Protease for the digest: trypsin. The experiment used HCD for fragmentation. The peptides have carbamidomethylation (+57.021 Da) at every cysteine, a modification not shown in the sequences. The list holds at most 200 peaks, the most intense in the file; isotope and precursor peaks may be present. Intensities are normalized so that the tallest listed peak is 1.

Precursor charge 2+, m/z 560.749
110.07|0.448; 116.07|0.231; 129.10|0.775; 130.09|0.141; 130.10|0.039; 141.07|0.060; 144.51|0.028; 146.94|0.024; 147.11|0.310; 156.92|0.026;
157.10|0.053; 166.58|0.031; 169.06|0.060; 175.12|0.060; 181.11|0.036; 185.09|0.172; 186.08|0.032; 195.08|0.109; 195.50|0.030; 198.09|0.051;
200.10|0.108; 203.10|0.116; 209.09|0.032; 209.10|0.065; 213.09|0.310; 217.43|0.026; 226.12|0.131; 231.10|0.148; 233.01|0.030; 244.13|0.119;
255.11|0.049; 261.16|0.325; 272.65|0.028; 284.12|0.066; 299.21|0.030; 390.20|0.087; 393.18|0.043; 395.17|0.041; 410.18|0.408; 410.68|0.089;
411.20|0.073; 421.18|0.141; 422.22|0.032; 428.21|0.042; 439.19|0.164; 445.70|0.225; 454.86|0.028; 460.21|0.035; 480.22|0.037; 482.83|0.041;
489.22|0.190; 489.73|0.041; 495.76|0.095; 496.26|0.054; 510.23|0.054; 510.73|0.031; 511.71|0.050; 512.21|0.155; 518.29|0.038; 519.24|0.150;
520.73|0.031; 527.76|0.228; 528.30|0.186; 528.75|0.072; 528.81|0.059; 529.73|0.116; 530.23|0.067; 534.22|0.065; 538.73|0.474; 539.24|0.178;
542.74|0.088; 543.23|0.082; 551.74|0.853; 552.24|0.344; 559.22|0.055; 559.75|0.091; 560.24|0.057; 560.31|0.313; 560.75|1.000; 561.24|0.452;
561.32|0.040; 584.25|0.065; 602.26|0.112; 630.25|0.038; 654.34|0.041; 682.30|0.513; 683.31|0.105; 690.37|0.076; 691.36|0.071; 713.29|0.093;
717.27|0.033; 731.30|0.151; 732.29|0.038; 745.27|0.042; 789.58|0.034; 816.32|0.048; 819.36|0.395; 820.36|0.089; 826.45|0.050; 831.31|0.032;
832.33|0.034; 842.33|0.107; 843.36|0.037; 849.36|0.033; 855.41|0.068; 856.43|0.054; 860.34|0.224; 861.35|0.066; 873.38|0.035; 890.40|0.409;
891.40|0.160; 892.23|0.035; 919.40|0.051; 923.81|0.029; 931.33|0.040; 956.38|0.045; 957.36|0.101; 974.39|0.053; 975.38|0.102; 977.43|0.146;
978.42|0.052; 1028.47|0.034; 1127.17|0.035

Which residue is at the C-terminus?
Lysine (K).

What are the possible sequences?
{"(+42.01)-TSAHYEENK": "confident"}

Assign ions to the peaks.
110.07 is immonium H, 116.07 is a1, 129.10 is y1-H2O, 130.09 is y1-NH3, 130.10 is y1-H2O iso1, 147.11 is y1, 181.11 is AH-CO internal, 203.10 is a2, 209.10 is AH internal, 213.09 is b2-H2O, 231.10 is b2, 244.13 is y2-NH3, 261.16 is y2, 284.12 is b3-H2O, 390.20 is y3, 410.18 is y6(2+), 410.68 is y6(2+) iso1, 411.20 is a4, 421.18 is b4-H2O, 439.19 is b4, 445.70 is y7(2+), 489.22 is y8(2+), 519.24 is y4, 551.74 is p-H2O(2+), 552.24 is p-H2O(2+) iso1, 559.22 is HYEE internal, 560.75 is p(2+), 561.24 is p(2+) iso1, 584.25 is b5-H2O, 602.26 is b5, 682.30 is y5, 683.31 is y5 iso1, 713.29 is b6-H2O, 731.30 is b6, 819.36 is y6, 820.36 is y6 iso1, 842.33 is b7-H2O, 860.34 is b7, 861.35 is b7 iso1, 873.38 is y7-NH3, 890.40 is y7, 891.40 is y7 iso1, 957.36 is b8-NH3, 977.43 is y8, 978.42 is y8 iso1

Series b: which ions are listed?
b2, b4, b5, b6 and b7.

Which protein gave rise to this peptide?
Cytoplasmic FMR1-interacting protein 1 (CYFIP1, Q7L576), residues 321 to 329 (not unique: other genes encoding it, 1).

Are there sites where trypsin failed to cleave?
Zero missed sites.

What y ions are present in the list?
y1, y2, y3, y4, y5, y6, y7 and y8.